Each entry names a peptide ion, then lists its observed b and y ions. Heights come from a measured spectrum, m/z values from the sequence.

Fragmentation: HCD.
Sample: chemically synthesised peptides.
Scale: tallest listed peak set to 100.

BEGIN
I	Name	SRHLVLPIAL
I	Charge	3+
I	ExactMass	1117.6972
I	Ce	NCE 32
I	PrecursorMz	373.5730
mz	norm. int.	assignment
132.102	62	y1
191.103	1	b3(2+)
203.139	20	y2
244.140	4	b2
247.645	18	b4(2+)
297.180	31	b5(2+)
353.722	38	b6(2+)
381.199	26	b3
402.248	20	b7(2+)
494.283	46	b4
593.352	61	b5
706.436	100	b6
803.489	1	b7
916.573	3	b8
END

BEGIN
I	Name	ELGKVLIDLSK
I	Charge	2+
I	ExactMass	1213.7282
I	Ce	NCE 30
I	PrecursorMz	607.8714
mz	norm. int.	assignment
147.113	30	y1
234.145	51	y2
243.134	16	b2
300.155	2	b3
347.229	50	y3
428.250	9	b4
458.297	11	y8(2+)
462.256	32	y4
486.808	50	y9(2+)
491.303	9	b9(2+)
527.319	16	b5
543.350	33	y10(2+)
575.340	31	y5
640.403	8	b6
688.424	78	y6
753.487	7	b7
787.492	100	y7
868.514	22	b8
915.587	11	y8
972.609	64	y9
981.598	8	b9
1068.630	6	b10
1085.693	2	y10
END

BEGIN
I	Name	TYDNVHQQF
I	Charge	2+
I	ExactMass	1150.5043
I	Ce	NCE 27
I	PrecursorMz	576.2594
mz	norm. int.	assignment
166.086	27	y1
265.118	31	b2
280.135	3	y4(2+)
294.145	5	y2
380.145	9	b3
422.203	2	y3
429.691	4	b7(2+)
493.720	4	b8(2+)
494.188	3	b4
525.736	5	y8(2+)
559.262	23	y4
658.331	6	y5
730.315	4	b6
772.374	16	y6
858.374	5	b7
887.401	100	y7
986.433	11	b8
1050.464	13	y8
END

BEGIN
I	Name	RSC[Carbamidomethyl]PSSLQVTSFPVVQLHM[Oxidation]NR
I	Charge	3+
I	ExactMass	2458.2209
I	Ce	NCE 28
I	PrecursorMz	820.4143
mz	norm. int.	assignment
175.119	2	y1
287.132	1	y4(2+)
289.162	5	y2
343.674	2	y5(2+)
394.690	13	b7(2+)
404.171	7	b3
407.703	2	y6(2+)
436.197	10	y3
457.237	14	y7(2+)
458.719	25	b8(2+)
508.253	45	b9(2+)
555.298	70	y9(2+)
558.777	24	b10(2+)
573.256	23	y4
588.256	4	b5
602.293	5	b11(2+)
628.832	18	y10(2+)
672.348	7	y11(2+)
675.288	13	b6
675.827	6	b12(2+)
686.340	14	y5
722.872	6	y12(2+)
724.354	6	b13(2+)
772.406	2	y13(2+)
773.888	3	b14(2+)
788.372	22	b7
814.399	35	y6
823.422	2	b15(2+)
913.467	23	y7
916.431	50	b8
943.993	2	b17(2+)
1012.523	14	b18(2+)
1012.536	14	y8
1015.499	22	b9
1028.536	1	y18(2+)
1109.588	100	y9
1116.547	10	b10
1203.579	19	b11
1256.657	8	y10
1343.689	9	y11
1350.647	30	b12
1444.737	9	y12
1543.805	2	y13
END

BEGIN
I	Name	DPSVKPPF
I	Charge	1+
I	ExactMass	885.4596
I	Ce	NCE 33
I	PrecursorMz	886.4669
mz	norm. int.	assignment
166.086	2	y1
213.087	6	b2
263.139	29	y2
300.119	24	b3
360.192	100	y3
399.187	8	b4
488.287	10	y4
527.282	3	b5
587.355	1	y5
624.335	6	b6
771.440	5	y7
END

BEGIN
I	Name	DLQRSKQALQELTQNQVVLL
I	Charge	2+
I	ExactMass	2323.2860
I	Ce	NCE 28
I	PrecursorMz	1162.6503
mz	norm. int.	assignment
229.118	1	b2
245.186	3	y2
344.254	1	y3
357.177	1	b3
443.323	1	y4
513.278	9	b4
571.381	2	y5
600.310	5	b5
649.347	1	b11(2+)
685.424	1	y6
705.889	2	b12(2+)
728.405	10	b6
756.412	2	b13(2+)
820.442	5	b14(2+)
856.464	10	b7
862.999	1	y15(2+)
877.463	13	b15(2+)
914.531	3	y8
927.501	16	b8
941.492	52	b16(2+)
991.027	70	b17(2+)
1027.615	1	y9
1040.561	100	b18(2+)
1040.585	100	b9
1048.595	1	y18(2+)
1097.103	46	b19(2+)
1105.137	4	y19(2+)
1156.657	1	y10
1168.643	11	b10
1284.716	1	y11
1297.686	5	b11
1410.770	2	b12
END

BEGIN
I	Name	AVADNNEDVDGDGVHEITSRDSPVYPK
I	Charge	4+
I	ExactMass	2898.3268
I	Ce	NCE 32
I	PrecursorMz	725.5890
mz	norm. int.	assignment
147.113	13	y1
171.113	98	b2
242.150	14	b3
244.166	100	y2
357.177	7	b4
407.229	24	y3
471.220	2	b5
510.263	13	y13(3+)
524.775	2	y9(2+)
562.293	17	y15(3+)
575.299	8	y10(2+)
585.263	1	b6
600.636	3	y16(3+)
603.350	7	y5
619.643	17	y17(3+)
631.841	9	y11(2+)
657.985	36	y18(3+)
690.382	14	y6
691.008	16	y19(3+)
696.362	12	y12(2+)
714.305	2	b7
729.350	18	y20(3+)
764.891	39	y13(2+)
772.364	8	y21(3+)
805.409	4	y7
810.379	5	y22(3+)
814.426	4	y14(2+)
829.332	2	b8
831.709	3	b24(3+)
842.936	39	y15(2+)
848.393	4	y23(3+)
886.735	3	y24(3+)
900.450	9	y16(2+)
910.414	5	y25(3+)
928.961	51	y17(2+)
986.474	82	y18(2+)
1036.008	25	y19(2+)
1048.542	3	y9
1093.522	44	y20(2+)
1158.043	11	y21(2+)
1215.064	4	y22(2+)
1262.674	4	y11
1391.717	5	y12
1528.775	3	y13
END

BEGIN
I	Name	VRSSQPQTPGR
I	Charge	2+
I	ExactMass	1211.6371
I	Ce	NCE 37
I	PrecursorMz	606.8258
mz	norm. int.	assignment
175.119	33	y1
232.140	1	y2
256.177	17	b2
328.180	8	y6(2+)
329.193	42	y3
343.209	6	b3
392.209	2	y7(2+)
430.241	24	y4
442.733	3	b8(2+)
557.292	13	y10(2+)
558.299	65	y5
655.352	100	y6
783.411	34	y7
870.443	24	y8
884.458	32	b8
957.475	80	y9
1038.533	12	b10
END

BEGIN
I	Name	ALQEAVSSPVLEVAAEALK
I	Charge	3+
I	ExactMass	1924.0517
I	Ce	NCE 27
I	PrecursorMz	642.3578
mz	norm. int.	assignment
147.113	26	y1
185.128	71	b2
260.197	13	y2
313.187	30	b3
331.234	20	y3
442.230	20	b4
472.277	18	y9(2+)
531.314	57	y5
602.351	78	y6
701.419	93	y7
830.462	100	y8
870.973	14	y17(2+)
943.546	72	y9
1042.614	18	y10
END

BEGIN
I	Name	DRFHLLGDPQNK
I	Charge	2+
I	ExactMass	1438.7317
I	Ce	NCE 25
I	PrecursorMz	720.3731
mz	norm. int.	assignment
147.113	6	y1
261.156	9	y2
272.135	2	b2
419.204	1	b3
477.743	1	b8(2+)
486.267	98	y4
556.263	4	b4
584.809	1	y10(2+)
590.299	4	b10(2+)
601.294	1	y5
647.320	9	b11(2+)
658.315	7	y6
662.860	14	y11(2+)
669.347	6	b5
771.400	5	y7
782.431	11	b6
884.484	1	y8
954.479	100	b8
1021.543	1	y9
1168.611	1	y10
1179.591	5	b10
1293.633	2	b11
END